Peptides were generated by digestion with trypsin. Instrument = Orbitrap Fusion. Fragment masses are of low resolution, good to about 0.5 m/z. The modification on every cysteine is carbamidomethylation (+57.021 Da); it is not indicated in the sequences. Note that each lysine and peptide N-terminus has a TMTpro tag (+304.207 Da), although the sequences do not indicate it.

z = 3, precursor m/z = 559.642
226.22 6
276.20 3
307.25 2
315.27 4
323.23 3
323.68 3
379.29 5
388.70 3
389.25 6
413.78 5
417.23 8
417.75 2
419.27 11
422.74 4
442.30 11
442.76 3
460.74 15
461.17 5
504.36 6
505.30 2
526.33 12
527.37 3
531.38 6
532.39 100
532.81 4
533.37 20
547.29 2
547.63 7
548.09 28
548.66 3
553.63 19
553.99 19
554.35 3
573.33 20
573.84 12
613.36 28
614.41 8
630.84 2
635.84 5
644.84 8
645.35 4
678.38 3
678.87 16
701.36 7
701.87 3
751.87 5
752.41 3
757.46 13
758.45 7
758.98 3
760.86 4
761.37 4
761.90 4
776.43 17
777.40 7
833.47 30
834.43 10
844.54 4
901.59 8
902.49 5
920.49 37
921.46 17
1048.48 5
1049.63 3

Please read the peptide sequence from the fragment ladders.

For precursor m/z 559.642 and charge 3+: neutral mass 1675.904 Da.

Stepping through the y ions from the C-terminus, beginning from water plus a proton (19.018):
y2 276.20: +257.18 = a mass that would fit A + W, or C(+57.02) + P, or E + Q, or R + T
y3 389.25: +113.05 = L/I
y4 526.33: +137.08 = H
y5 613.36: +87.03 = S
y6 776.43: +163.07 = Y
y7 833.47: +57.04 = G
y8 920.49: +87.02 = S
y9 1048.48: +127.99 = Q
Final y -> MH+: 628.43 = an open gap

b series, read from the N-terminus, starting from a proton (1.007):
b1 419.27: +418.26 = N with the terminal +304.21
b2 532.39: +113.12 = L/I
b4 757.46: +225.07 = a mass that would fit P + Q
b5 844.54: +87.08 = S
b6 901.59: +57.05 = G

b 532.39 plus y 1048.48 differs from the neutral mass plus two protons by 97.05 = P

That gives NLPQSGYSHL[257.18 Da]; these steps do not settle the rest. Mass does not tell L from I, so L stands for either.

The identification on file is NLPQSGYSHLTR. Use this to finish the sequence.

257.18 = TR (calculated 257.149)
The whole peptide comes to 1675.897 Da, against 1675.904 measured.

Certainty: high, 99%
Peak labels:
| m/z | ion |
|---|---|
| 532.39 | b2 |
| 920.49 | y8 |
| 833.47 | y7 |
| 613.36 | y5 |
| 573.33 | y10(2+) |
| 553.63 | parent-H2O(3+) |
| 776.43 | y6 |
| 921.46 | y8 isotope |
| 460.74 | y8(2+) |
| 757.46 | b4 |
| 526.33 | y4 |
| 442.30 | b6-H2O(2+) |
| 419.27 | b1 |
| 834.43 | y7 isotope |
| 901.59 | b6 |
| 644.84 | b9(2+) |
| 614.41 | y5 isotope |
| 417.23 | y7(2+) |
| 701.36 | b10(2+) |
| 777.40 | y6 isotope |
| 389.25 | y3 |
| 504.36 | a2 |
| 1048.48 | y9 |
| 532.81 | b7(2+) |
| 844.54 | b5 |
| 388.70 | y6(2+) |
| 527.37 | y4 isotope |
| 276.20 | y2 |
| 1049.63 | y9 isotope |